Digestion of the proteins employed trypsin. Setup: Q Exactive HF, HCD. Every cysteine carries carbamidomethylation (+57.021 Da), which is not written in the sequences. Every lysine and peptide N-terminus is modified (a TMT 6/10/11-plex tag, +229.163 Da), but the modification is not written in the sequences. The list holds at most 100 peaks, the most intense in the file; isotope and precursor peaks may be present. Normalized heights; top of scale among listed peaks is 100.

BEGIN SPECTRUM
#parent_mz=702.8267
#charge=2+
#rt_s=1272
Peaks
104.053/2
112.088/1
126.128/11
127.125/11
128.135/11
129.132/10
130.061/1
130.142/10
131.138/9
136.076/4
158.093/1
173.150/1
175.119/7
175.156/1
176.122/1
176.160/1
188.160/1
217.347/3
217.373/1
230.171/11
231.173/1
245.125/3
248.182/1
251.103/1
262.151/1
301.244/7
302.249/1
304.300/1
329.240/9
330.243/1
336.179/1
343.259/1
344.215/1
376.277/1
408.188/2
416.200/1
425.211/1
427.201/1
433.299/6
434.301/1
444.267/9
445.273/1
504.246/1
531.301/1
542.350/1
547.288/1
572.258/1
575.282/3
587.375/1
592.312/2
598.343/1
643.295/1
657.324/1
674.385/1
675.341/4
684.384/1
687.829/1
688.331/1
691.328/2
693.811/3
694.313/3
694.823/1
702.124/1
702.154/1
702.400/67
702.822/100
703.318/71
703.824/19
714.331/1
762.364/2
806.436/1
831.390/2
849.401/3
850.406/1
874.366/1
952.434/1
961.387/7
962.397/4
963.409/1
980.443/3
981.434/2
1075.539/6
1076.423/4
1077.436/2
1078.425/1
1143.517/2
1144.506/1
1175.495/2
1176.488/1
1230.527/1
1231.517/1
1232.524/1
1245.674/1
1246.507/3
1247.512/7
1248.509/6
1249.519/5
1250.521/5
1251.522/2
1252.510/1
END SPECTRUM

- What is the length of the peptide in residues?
  Residues: 10.

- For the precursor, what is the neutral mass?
  Taking the proton mass 1.00728 off the m/z and then multiplying by 2 gives 1403.639 Da.

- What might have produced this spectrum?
  1. VDSCASMYSR (0.99)

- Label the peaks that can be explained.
  - reporter ion, 127.125
- cleaved tag, 230.171
- reporter ion, 126.128
- reporter ion, 128.135
- reporter ion, 130.142
- reporter ion, 129.132
- b2, 444.267
- b1, 329.240
- reporter ion, 131.138
- a1, 301.244
- y8, 961.387
- y1, 175.119
- Y immonium, 136.076
- y8 isotope, 962.397
- y9, 1076.423
- b6, 849.401
- b7, 980.443
- precursor-H2O++, 693.811
- precursor-H2O++ isotope, 694.313
- y2-NH3, 245.125
- y3-NH3, 408.188
- M immonium, 104.053
- b4, 691.328
- b8, 1143.517
- y9 isotope, 1077.436
- b6-H2O, 831.390
- b5, 762.364
- b9, 1230.527
- R-NH3 immonium, 112.088
- b6 isotope, 850.406
- y6, 714.331
- y3, 425.211
- y1-NH3, 158.093
- y2, 262.151
- b3, 531.301
- b1 isotope, 330.243
- b2 isotope, 445.273
- cleaved tag isotope, 231.173
- y5, 643.295
- y7, 874.366
- a1 isotope, 302.249
- y1 isotope, 176.122
- int. YS, 251.103

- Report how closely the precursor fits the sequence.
  Against the calculated m/z of 702.8261, the error is +0.9 ppm.

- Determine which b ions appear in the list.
  b1, b2, b3, b4, b5, b6, b7, b8 and b9.